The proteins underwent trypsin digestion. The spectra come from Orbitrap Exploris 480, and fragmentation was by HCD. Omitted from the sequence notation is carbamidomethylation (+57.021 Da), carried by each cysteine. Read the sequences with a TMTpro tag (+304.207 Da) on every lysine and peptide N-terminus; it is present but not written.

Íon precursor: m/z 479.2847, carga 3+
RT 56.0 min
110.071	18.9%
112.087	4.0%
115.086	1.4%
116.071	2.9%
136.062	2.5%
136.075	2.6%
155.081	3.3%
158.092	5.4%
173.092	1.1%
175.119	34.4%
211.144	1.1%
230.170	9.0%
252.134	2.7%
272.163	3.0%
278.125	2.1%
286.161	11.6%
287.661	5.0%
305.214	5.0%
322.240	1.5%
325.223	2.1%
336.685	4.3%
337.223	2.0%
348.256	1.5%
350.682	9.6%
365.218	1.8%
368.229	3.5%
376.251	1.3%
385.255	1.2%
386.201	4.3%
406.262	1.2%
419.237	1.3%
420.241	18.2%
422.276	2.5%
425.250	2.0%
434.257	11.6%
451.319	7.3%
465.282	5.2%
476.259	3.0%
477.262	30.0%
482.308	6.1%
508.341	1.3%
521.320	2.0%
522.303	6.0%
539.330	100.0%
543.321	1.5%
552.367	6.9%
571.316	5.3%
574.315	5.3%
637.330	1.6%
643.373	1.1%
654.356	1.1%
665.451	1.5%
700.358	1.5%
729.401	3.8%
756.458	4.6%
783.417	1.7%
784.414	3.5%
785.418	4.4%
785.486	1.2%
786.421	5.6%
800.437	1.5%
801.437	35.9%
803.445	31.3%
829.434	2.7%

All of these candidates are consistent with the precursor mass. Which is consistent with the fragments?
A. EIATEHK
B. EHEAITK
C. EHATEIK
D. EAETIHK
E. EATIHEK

Candidate B. The matched b and y ions number 2 for A, 9 for B, 4 for C, 2 for D and 2 for E.

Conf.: confident, 99%
Peak labels: immonium H (110.07), b2(2+) (286.16), intact tag (305.21), b3(2+) (350.68), b4(2+) (386.20), a1 (406.26), b1 (434.26), y1 (451.32), a2 (543.32), y2 (552.37), b2 (571.32), y3 (665.45), b3 (700.36)